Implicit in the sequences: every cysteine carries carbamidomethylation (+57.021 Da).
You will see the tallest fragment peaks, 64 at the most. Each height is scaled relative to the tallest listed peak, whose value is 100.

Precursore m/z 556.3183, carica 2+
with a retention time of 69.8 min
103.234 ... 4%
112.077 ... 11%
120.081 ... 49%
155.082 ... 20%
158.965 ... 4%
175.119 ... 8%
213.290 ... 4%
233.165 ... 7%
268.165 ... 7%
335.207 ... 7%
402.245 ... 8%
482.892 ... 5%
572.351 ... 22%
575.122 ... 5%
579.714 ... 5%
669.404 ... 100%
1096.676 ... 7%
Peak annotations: 175.119 [y1 +R], 402.245 [y3 +LN], 572.351 [y5 +GI], 669.404 [y6 +P], 335.207 [y6²⁺], 155.082 [a2], 268.165 [IPG internal], 120.081 [immonium F]
Candidates, best first: {"(pyro)-QAFIPGILNR": "90%"}
Mods: cyclisation to pyroglutamate on the N-terminus; Monoisotopic mass: 1110.6186 Da; Mass error: +3.1 ppm; Intensity explained: 81%; Bond coverage: 4 of 9; Measured neutral mass: 1110.622 Da; Residues the ladder does not order: Q1-I4, G6-I7, L8-N9

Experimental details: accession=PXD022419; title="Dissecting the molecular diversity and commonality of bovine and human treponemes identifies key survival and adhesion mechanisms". Experimental condition: organism: Treponema pedis; material: cell pellet. Digest: trypsin. Spectrometer: Q Exactive.